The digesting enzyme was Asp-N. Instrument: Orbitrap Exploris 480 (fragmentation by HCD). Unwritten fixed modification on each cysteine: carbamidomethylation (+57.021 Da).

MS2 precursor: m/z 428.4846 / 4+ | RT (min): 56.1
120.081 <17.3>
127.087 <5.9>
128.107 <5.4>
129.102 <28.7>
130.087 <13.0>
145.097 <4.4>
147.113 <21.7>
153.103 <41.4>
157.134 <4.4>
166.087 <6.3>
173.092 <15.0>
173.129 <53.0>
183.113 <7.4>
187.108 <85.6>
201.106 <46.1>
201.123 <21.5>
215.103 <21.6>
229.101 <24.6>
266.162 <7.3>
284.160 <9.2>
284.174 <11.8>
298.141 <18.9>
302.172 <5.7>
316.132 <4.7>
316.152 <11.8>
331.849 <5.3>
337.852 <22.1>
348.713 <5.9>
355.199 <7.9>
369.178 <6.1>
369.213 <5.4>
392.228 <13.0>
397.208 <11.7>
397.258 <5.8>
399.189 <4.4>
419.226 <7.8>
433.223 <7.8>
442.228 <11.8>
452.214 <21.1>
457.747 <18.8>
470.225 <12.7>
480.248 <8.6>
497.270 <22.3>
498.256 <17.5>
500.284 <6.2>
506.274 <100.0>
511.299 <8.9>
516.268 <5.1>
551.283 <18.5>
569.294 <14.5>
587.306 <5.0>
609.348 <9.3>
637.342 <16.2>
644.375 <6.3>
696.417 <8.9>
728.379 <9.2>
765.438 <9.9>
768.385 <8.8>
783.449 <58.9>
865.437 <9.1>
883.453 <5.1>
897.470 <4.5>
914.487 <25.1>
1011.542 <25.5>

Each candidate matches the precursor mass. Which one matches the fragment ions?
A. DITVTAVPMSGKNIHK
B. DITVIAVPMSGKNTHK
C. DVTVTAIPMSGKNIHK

DVTVTAIPMSGKNIHK (C).

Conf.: very high
Ions assigned: 129.102 -> y(1)-H2O; 130.087 -> y(1)-NH3; 145.097 -> int TA-CO; 147.113 -> y(1); 173.092 -> int TA; 173.129 -> int VT-CO; 183.113 -> int VT-H2O; 187.108 -> a(2); 201.106 -> int PM-CO; 201.123 -> int VT; 215.103 -> b(2); 229.101 -> int PM; 266.162 -> y(2)-H2O; 284.160 -> int TVT-H2O; 284.174 -> y(2); 298.141 -> b(3)-H2O; 302.172 -> int TVT; 316.132 -> int PMS; 316.152 -> b(3); 337.852 -> y(9) 3+; 348.713 -> y(6) 2+; 392.228 -> y(7) 2+; 397.208 -> b(4)-H2O; 397.258 -> y(3); 457.747 -> y(8) 2+; 497.270 -> y(9)-H2O 2+; 498.256 -> b(5)-H2O; 506.274 -> y(9) 2+; 511.299 -> y(4); 516.268 -> b(5); 569.294 -> b(6)-H2O; 587.306 -> b(6); 696.417 -> y(6); 765.438 -> y(7)-H2O; 783.449 -> y(7); 897.470 -> y(8)-NH3; 914.487 -> y(8); 1011.542 -> y(9)